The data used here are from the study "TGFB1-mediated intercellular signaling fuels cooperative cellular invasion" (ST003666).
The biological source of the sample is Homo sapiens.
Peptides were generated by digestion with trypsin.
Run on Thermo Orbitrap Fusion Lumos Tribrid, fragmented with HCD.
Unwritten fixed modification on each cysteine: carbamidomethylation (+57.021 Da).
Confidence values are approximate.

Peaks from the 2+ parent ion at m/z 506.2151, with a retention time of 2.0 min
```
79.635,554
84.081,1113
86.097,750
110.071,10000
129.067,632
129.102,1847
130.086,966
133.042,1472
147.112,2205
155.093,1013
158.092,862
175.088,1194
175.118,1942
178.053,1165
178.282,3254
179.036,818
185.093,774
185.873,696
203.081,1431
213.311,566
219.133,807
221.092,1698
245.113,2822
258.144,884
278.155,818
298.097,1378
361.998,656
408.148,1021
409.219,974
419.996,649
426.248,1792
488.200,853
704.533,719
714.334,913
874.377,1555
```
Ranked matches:
- HCQCPPGR (98%)
PTMs: only the fixed ones
Theoretical neutral mass: 1010.4175 Da
Precursor mass error: -1.8 ppm
Matched intensity: 43%
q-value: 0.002
Precursor neutral mass: 1010.416 Da
Termini: one end was not made by the enzyme
Labelled peaks:
* 110.071 = imm. H
* 175.118 = y1
* 426.248 = y4
* 874.377 = y7
* 133.042 = imm. C(cam)
* 298.097 = b2
* 408.148 = b3-H2O
* 409.219 = y4-NH3
* 714.334 = y6
* 158.092 = y1-NH3